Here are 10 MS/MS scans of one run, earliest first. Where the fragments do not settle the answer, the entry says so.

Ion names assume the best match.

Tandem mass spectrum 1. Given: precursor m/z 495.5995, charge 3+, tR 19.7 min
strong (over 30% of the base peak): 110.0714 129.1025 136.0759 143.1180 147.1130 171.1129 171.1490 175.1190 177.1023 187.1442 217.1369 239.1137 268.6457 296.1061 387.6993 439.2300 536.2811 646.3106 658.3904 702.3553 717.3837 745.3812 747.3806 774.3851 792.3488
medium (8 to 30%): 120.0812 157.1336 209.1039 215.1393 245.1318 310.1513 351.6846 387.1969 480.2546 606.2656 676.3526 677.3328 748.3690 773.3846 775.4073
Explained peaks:
175.1190 → y1 +R
439.2300 → y3 +YT
536.2811 → y4 +P
268.6457 → y4 2+
171.1129 → b2 +AV
480.2546 → b5 +THA
702.3553 → y6-H2O
351.6846 → y6-H2O 2+
774.3851 → y7-NH3
387.1969 → y7-H2O 2+
143.1180 → a2
187.1442 → int. LT-CO
209.1039 → int. HA
215.1393 → int. LT
239.1137 → int. TH
310.1513 → int. THA
110.0714 → immonium H
136.0759 → immonium Y
Putative IDs:
1. AVTHALTAT(-18.01)TPYTR, outside chance, 15%
2. AVTHALTATT(-18.01)PYTR, outside chance, 15%
3. AVTHALT(-18.01)ATTPYTR, outside chance, 5%

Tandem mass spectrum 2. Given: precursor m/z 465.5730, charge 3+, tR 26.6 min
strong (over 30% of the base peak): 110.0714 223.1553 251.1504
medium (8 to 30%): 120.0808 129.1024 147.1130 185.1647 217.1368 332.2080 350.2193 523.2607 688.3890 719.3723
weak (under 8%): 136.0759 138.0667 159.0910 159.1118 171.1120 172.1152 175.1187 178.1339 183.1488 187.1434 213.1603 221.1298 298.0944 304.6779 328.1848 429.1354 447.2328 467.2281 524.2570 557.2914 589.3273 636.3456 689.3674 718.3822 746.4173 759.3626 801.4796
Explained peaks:
147.1130 → y1 +K
557.2914 → y4 +C(+57.02)HL
759.3626 → y6 +AM
523.2607 → b5
636.3456 → b6 +L
129.1024 → y1-H2O
689.3674 → b7-H2O
429.1354 → int. MC(+57.02)H
110.0714 → immonium H
Putative IDs:
1. ASHLNLAMC(+57.02)HLK, uncertain, 60%

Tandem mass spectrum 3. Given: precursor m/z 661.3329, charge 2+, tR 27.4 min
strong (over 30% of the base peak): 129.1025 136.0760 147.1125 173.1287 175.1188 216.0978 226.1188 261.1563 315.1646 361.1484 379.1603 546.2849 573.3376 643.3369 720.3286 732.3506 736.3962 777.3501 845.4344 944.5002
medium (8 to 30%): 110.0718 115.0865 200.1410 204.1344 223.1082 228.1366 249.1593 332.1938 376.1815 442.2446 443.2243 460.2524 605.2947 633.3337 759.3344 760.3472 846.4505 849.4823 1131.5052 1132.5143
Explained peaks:
147.1125 → y1 +K
261.1563 → y2 +N
332.1938 → y3 +A
605.2947 → y6 +EGS
845.4344 → b8
129.1025 → y1-H2O
315.1646 → y3-NH3
Putative IDs:
1. MPAVLGFEGSANK via the M+1 peak, uncertain, 50%
2. MESRGKSTNSPK, outside chance, 15%

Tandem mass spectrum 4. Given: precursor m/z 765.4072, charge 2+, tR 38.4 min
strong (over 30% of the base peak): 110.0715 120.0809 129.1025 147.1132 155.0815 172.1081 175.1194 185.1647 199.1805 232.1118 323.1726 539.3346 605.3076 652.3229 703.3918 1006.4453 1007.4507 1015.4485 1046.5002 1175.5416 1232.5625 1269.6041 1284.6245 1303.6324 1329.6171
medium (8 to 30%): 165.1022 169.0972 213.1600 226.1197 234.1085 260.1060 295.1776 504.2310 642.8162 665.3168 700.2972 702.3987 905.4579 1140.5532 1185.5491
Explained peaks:
147.1132 → y1 +K
1046.5002 → y8
1175.5416 → y9 +E
1303.6324 → y10 +K
652.3229 → y10 2+
1284.6245 → b10
642.8162 → b10 2+
129.1025 → y1-H2O
199.1805 → a2
Putative IDs:
1. LLKEYQELMNVK, carrying a sodium ion in place of a proton (+21.982 Da) at an undetermined site, uncertain, 40%

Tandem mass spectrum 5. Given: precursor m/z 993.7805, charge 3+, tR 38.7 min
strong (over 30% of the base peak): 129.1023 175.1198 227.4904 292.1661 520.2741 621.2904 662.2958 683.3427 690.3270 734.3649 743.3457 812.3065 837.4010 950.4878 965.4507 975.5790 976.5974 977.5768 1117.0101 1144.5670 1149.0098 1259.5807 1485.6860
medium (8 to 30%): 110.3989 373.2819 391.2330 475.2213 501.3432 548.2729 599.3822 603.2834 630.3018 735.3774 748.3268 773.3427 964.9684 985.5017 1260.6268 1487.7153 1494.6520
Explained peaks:
175.1198 → y1 +R
690.3270 → y5
837.4010 → y6 +F
950.4878 → y7 +I
1144.5670 → y9 +GH
1259.5807 → y10 +N(+0.98)
630.3018 → y10 2+
1485.6860 → y12 +PE
743.3457 → y12 2+
1149.0098 → y19 2+
292.1661 → b2 +YK
391.2330 → b3 +V
520.2741 → b4 +E
683.3427 → b5 +Y
1494.6520 → b12
Putative IDs:
1. YKVEYPTM(+15.99)YSTDPEN(+0.98)GHIFNC(+57.02)IQR, favoured, 65%
2. YKVEYP(+15.99)TMYSTDPEN(+0.98)GHIFNC(+57.02)IQR, outside chance, 25%

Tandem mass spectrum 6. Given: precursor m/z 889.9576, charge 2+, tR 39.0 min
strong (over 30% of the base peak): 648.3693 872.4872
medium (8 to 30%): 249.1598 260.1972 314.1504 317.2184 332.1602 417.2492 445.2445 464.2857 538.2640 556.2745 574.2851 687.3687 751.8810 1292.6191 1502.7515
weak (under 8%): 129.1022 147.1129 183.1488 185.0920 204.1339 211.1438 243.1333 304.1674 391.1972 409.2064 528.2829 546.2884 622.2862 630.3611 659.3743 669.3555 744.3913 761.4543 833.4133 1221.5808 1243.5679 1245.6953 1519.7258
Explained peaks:
147.1129 → y1 +K
260.1972 → y2 +I
1221.5808 → y11
1292.6191 → y12 +A
1502.7515 → y14 +PI
751.8810 → y14 2+
833.4133 → y15 2+ +Y
1519.7258 → b14
129.1022 → y1-H2O
249.1598 → a2
Putative IDs:
1. LYPIANGNNQSPIDIK plus a sodium ion in place of a proton (+21.982 Da), site not determined, uncertain, 40%

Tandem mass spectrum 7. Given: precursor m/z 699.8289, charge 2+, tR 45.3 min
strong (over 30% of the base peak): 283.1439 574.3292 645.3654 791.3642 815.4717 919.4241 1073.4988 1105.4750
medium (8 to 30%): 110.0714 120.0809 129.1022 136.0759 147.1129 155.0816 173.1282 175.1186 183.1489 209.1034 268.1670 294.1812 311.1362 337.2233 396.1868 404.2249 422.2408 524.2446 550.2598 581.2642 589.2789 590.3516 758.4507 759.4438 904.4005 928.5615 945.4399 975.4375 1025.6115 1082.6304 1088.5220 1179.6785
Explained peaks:
147.1129 → y1 +K
294.1812 → y2 +F
904.4005 → y8
975.4375 → y9 +A
1088.5220 → y10 +L
311.1362 → b2 +FY
919.4241 → b8
1105.4750 → b10 +AD
129.1022 → y1-H2O
283.1439 → a2
120.0809 → immonium F
136.0759 → immonium Y
Putative IDs:
1. FYLASVESADFK with a sodium ion in place of a proton (+21.982 Da) (unlocalised), probable, 90%

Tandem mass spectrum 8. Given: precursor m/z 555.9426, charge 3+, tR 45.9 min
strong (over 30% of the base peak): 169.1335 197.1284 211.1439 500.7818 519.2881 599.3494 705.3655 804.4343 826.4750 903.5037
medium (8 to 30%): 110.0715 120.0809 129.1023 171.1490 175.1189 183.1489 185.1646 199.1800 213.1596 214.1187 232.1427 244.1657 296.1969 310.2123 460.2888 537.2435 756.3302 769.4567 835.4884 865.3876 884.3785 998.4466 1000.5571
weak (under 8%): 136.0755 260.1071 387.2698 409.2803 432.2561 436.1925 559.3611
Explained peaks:
175.1189 → y1 +R
436.1925 → y3 +C(+57.02)T
537.2435 → y4 +T
865.3876 → y7 +N(+0.98)NV
213.1596 → b2 +LV
185.1646 → a2
Putative IDs:
1. LVVVC(+57.02)VMN(+0.98)NVTC(+57.02)TR, outside chance, 35%
2. LVVVC(+57.02)VMNN(+0.98)VTC(+57.02)TR, outside chance, 30%

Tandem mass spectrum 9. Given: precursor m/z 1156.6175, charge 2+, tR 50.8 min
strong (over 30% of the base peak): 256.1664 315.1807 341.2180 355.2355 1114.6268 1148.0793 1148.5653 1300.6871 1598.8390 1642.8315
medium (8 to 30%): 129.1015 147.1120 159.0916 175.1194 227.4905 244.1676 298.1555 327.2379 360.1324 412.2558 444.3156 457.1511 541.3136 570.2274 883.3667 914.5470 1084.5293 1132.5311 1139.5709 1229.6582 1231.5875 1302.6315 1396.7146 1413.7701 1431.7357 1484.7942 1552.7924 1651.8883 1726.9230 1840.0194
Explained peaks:
147.1120 → y1 +K
244.1676 → y2 +P
341.2180 → y3 +P
412.2558 → y4 +A
1431.7357 → y13
1642.8315 → y16 +PGG
256.1664 → b3 +AAI
355.2355 → b4 +V
541.3136 → b5 +W
129.1015 → y1-H2O
327.2379 → a4
159.0916 → immonium W
Putative IDs:
1. AAIVWKPGGSFSIEEVEVAPPK via the M+1 peak, probable, 90%
Further peaks fit a co-eluting peptide: SQNASLQVAIADAEQRGELALK/2 at m/z 1156.61, with y4 444.3156, y8 914.5470, y10 1114.6268, y12 1300.6871, y13 1413.7701

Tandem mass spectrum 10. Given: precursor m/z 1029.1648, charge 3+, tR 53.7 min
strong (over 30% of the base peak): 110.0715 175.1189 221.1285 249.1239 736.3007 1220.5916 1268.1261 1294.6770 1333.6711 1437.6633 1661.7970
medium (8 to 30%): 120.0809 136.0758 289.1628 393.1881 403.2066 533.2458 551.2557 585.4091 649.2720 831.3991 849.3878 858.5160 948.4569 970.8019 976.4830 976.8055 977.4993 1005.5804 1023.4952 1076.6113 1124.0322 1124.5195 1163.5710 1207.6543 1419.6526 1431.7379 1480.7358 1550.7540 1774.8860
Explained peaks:
175.1189 → y1 +R
585.4091 → y5
858.5160 → y8 +TGD
1005.5804 → y9 +F
1076.6113 → y10 +A
1207.6543 → y11 +M
1294.6770 → y12 +S
1431.7379 → y13 +H
1661.7970 → y15 +N(+0.98)D
831.3991 → y15 2+
1774.8860 → y16 +L
1268.1261 → y23 2+
976.4830 → y27 3+
551.2557 → b6
533.2458 → b11 2+
1023.4952 → prec-NH3 3+
393.1881 → int. PGHT
110.0715 → immonium H
120.0809 → immonium F
Putative IDs:
1. ASPGHTPGC(+57.02)VTFVLN(+0.98)DHSMAFTGDALLIR, probable, 85%

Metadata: The biological source of the sample is Bos taurus. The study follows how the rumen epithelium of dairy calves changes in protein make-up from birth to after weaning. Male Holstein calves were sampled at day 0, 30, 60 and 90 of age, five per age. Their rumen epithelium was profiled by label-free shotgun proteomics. Recorded for this sample: strain: Holstein; material: rumen epithelium. The protease used was trypsin. Instrument: Q Exactive HF, HCD.